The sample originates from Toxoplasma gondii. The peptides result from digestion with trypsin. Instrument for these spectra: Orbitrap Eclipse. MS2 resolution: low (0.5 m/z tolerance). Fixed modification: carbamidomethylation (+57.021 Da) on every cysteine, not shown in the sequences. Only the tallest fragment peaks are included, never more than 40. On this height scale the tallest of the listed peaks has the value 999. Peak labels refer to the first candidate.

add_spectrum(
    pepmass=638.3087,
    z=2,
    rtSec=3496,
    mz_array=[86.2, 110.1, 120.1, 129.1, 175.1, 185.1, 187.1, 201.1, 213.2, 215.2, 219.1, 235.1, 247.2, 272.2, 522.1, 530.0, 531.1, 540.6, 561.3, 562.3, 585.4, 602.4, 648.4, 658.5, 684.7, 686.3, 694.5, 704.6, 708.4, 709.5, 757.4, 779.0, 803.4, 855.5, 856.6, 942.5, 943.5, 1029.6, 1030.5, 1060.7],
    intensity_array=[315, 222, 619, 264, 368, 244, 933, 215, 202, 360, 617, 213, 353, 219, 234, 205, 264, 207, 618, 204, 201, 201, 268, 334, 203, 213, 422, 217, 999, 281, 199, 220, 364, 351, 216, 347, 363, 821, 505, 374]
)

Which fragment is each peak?
y1 +R 175.1; y6 561.3; y7 +F 708.4; y8 +F 855.5; y9 +S 942.5; y10 +S 1029.6; b2 +VF 247.2; y6-H2O++ 272.2; a2 219.1; imm. F 120.1; y6 13C 562.3; y7 13C 709.5; y8 13C 856.6

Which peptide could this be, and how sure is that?
1) VFSSFFGGSNAR	high, 99%

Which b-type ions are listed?
b2.

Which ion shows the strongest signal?
The peak at m/z 708.4 belongs to y7, i.e. the last 7 residues (FGGSNAR), charge 1+.